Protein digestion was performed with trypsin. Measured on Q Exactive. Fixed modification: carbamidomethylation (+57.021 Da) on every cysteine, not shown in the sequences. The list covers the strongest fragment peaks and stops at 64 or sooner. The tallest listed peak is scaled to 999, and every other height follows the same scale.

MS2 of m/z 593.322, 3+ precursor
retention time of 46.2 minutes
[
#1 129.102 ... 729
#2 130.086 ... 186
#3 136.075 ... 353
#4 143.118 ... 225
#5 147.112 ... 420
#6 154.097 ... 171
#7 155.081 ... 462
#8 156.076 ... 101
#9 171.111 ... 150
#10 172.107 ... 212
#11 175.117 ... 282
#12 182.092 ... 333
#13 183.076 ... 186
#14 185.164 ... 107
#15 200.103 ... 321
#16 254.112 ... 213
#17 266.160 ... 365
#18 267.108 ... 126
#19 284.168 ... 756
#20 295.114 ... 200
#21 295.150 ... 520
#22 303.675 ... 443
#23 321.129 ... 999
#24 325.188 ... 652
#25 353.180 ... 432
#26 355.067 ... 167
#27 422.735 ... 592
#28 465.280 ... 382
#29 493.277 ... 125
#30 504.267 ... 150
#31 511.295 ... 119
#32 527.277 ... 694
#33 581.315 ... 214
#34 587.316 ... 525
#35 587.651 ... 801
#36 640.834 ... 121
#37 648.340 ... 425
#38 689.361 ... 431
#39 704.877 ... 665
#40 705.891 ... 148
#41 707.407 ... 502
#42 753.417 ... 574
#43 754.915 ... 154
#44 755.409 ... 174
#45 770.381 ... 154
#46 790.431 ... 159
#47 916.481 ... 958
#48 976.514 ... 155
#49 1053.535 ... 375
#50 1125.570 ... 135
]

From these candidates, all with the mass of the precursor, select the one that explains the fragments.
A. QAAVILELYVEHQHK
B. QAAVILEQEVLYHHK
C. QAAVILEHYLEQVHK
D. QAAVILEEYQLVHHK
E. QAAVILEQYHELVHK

Best fit: C
Ion types: b and y; matched: 7 for A, 7 for B, 10 for C, 7 for D and 7 for E.

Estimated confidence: confident
Marked peaks: y1 147.11, y2 284.17, y4 511.30, y6 753.42, y7 916.48, y8 1053.54, y8++ 527.28, y10++ 648.34, y11++ 704.88, b2 200.10, y1-H2O 129.10, y1-NH3 130.09, y2-H2O 266.16, b2-H2O 182.09, b2-NH3 183.08, b3-NH3 254.11, b4-NH3 353.18, b5-H2O 465.28, b7-H2O 707.41, b8-H2O++ 422.74, b9-H2O++ 504.27, b12-H2O++ 689.36, a2 172.11, p-H2O+++ 587.32, p-NH3+++ 587.65, int AV-CO 143.12, int AV 171.11, int EH 267.11, Imm-Y 136.08